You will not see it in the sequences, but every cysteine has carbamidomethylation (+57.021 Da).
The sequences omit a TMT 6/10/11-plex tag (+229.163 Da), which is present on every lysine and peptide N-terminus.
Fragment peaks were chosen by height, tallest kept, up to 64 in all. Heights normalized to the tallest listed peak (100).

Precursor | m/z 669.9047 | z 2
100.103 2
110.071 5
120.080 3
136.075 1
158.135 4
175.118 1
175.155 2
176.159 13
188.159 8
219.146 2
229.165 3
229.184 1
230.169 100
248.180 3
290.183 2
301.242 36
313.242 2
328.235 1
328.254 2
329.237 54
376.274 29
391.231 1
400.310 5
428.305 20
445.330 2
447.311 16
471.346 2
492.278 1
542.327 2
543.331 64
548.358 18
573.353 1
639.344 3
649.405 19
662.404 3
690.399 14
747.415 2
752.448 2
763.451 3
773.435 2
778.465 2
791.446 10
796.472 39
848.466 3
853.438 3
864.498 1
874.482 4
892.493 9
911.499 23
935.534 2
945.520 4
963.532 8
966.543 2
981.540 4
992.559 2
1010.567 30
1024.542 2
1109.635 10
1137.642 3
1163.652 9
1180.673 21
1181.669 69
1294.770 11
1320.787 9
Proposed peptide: VVDFTTAK (confidence 99%)
Modified residues: only the fixed ones
Molecular formula: C56[13C]8H105N11[15N]2O17
Explained intensity: 71%
Bond coverage: 7 of 7
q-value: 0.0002
Taxon: Nematostella vectensis
Identified fragments:
100.103 2 none
110.071 5 none
120.080 3 imm F
136.075 1 none
158.135 4 none
175.118 1 none
175.155 2 none
176.159 13 none
188.159 8 none
219.146 2 none
229.165 3 none
229.184 1 none
230.169 100 whole tag
248.180 3 none
290.183 2 none
301.242 36 a1
313.242 2 none
328.235 1 none
328.254 2 none
329.237 54 b1
376.274 29 y1
391.231 1 none
400.310 5 a2
428.305 20 b2
445.330 2 none
447.311 16 y2
471.346 2 none
492.278 1 none
542.327 2 none
543.331 64 b3
548.358 18 y3
573.353 1 none
639.344 3 none
649.405 19 y4
662.404 3 a4
690.399 14 b4
747.415 2 none
752.448 2 none
763.451 3 a5
773.435 2 b5-H2O
778.465 2 y5-H2O
791.446 10 b5
796.472 39 y5
848.466 3 none
853.438 3 none
864.498 1 a6
874.482 4 b6-H2O
892.493 9 b6
911.499 23 y6
935.534 2 a7
945.520 4 b7-H2O
963.532 8 b7
966.543 2 none
981.540 4 none
992.559 2 y7-H2O
1010.567 30 y7
1024.542 2 none
1109.635 10 none
1137.642 3 none
1163.652 9 none
1180.673 21 none
1181.669 69 none
1294.770 11 none
1320.787 9 none

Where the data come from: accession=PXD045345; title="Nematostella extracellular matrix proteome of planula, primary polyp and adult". The sample derives from Nematostella vectensis. Sample conditions: material: decellularized mesoglea (extracellular matrix). Proteins were subjected to digestion with trypsin. Instrument for these spectra: Q Exactive.